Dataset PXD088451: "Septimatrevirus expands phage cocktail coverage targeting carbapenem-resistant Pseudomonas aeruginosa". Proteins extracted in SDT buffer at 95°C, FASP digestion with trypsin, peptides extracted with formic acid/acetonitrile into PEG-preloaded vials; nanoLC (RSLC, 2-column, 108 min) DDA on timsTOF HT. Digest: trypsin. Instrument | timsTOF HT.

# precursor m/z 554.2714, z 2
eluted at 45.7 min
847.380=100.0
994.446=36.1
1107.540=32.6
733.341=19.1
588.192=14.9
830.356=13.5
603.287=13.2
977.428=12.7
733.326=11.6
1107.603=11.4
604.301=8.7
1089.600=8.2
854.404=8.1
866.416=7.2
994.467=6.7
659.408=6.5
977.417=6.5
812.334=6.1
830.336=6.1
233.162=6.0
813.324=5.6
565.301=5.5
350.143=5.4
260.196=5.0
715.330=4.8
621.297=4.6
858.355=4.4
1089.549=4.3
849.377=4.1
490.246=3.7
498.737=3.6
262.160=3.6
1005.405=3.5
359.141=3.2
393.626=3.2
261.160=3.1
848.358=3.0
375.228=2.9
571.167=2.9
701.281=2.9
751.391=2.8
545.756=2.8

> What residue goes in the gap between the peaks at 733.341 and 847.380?
The two peaks differ by 114.039; this matches asparagine (N), residue mass 114.043.

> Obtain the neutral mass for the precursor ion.
The expression (m/z − 1.00728) × 2 evaluates to 1106.528 Da.

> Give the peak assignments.
847.380 is y7+, 994.446 is y8+, 1107.540 is prec+, 733.341 is y6+, 830.356 is y7-NH3+, 733.326 is b6+, 604.301 is y5+, 977.417 is y8-NH3+, 830.336 is b7-H2O+, 233.162 is a2+, 260.196 is y2+, 715.330 is y6-H2O+, 490.246 is y4+, 261.160 is b2+, 848.358 is b7+, 375.228 is y3+, 545.756 is prec-NH3++

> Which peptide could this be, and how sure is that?
LFNENDDLK (99%)